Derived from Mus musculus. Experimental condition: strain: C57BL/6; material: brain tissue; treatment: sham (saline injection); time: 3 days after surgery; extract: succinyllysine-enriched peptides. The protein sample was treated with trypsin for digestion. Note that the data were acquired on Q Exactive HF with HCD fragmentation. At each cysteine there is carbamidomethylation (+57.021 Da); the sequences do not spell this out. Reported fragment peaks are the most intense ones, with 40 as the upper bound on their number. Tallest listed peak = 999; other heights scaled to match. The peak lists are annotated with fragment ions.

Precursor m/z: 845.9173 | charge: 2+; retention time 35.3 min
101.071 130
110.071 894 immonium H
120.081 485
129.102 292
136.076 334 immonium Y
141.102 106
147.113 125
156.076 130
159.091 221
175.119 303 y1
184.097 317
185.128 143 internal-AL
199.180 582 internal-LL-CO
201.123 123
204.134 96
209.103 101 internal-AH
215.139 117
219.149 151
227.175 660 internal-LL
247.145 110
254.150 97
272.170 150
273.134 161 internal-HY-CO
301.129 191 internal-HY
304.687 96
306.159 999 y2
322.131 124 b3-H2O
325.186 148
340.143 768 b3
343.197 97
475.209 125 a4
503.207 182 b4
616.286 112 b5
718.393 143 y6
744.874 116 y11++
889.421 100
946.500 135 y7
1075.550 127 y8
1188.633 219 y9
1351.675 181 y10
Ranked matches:
  MAHYLEK(+100.02)ALLDMR	confident
Chemical formula: C74H119N19O22S2 | Theoretical neutral mass: 1689.8218 Da | Explained intensity: 68% | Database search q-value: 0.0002 | From protein: Carnitine O-acetyltransferase (Crat, P47934) | Position in protein: 603-615 | Order not fixed by the main ion series: M1-A2, A8-D11